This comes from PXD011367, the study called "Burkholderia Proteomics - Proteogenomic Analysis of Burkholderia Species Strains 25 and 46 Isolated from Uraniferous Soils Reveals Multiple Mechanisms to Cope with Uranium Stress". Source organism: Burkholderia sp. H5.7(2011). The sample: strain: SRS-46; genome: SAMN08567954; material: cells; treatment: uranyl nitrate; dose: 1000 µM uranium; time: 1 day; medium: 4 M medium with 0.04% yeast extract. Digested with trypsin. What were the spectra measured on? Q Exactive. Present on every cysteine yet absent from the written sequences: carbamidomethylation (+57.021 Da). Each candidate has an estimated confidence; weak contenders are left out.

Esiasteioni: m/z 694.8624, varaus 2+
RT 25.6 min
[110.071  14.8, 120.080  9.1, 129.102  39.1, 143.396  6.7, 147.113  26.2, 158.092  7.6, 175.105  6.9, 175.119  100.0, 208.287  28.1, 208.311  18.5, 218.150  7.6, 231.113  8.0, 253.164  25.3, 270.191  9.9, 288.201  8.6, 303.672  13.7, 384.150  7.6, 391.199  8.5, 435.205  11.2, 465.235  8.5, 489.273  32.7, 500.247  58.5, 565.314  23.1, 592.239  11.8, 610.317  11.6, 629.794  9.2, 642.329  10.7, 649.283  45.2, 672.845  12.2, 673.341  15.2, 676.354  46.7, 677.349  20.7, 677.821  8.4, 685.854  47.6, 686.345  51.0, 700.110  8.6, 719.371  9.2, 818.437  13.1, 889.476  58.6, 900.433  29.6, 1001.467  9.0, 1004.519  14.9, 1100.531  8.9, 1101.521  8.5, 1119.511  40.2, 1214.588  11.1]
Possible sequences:
* LRDDAVTETVNR - 99%
Modified residues: none; Calculated mass: 1387.7056 Da; Share of listed intensity explained: 54%; From protein: Aspartyl/glutamyl-tRNA(Asn/Gln) amidotransferase subunit C (gatC, A0A107FUZ1); Measured neutral mass: 1387.710 Da
Interpreted peaks:
- y1-NH3, 158.092
- y1, 175.119
- b2-NH3, 253.164
- b2, 270.191
- y4, 489.273
- b4, 500.247
- y11-NH3++, 629.794
- p-H2O++, 685.854
- p-NH3++, 686.345
- y6, 719.371
- y7, 818.437
- y8, 889.476
- b8, 900.433
- y9, 1004.519
- y10-H2O, 1101.521
- y10, 1119.511
- b11, 1214.588